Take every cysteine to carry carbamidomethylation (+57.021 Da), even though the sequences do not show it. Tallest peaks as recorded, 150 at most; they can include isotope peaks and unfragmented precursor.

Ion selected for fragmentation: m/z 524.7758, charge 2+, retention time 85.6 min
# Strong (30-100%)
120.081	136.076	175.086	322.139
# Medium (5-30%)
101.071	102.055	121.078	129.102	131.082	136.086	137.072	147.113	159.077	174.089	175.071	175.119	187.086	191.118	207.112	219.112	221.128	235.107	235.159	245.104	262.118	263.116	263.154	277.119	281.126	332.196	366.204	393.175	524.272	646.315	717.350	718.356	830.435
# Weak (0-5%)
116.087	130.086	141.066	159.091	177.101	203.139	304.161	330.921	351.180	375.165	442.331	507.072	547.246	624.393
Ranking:
1. AFIAVNEER: confident
Chemical formula: C46H73N13O15 | Theoretical neutral mass: 1047.5349 Da | Precursor error: +2.0 ppm | Intensity explained: 22% | From protein: Uncharacterized protein (LOC112287866, A9TQZ0) | Residues whose order the peaks leave open: A1-F2, N6-E7
Fragment matches:
imm. E	102.06
imm. F	120.08
y1	175.12
a2	191.12
b2	219.11
y2	304.16
b3	332.20
y4	547.25
y5	646.32
y6	717.35
y6 13C	718.36
y7	830.44

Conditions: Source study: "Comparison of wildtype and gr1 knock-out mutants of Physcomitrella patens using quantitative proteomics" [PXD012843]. Material from Physcomitrium patens was analysed. 15N metabolic labelling of protonema, mill homogenisation, SDS extraction, FASP tryptic digestion; nanoLC C18 50 cm gradient on Q Exactive Plus, positive mode, top-12 HCD data-dependent acquisition. Sample details: material: protonema; treatment: high light; time: 1 h; mixed genotypes: wild type background (plastid roGFP2 sensor line) and gr1 knockout. Enzyme: trypsin. The method of fragmentation was HCD.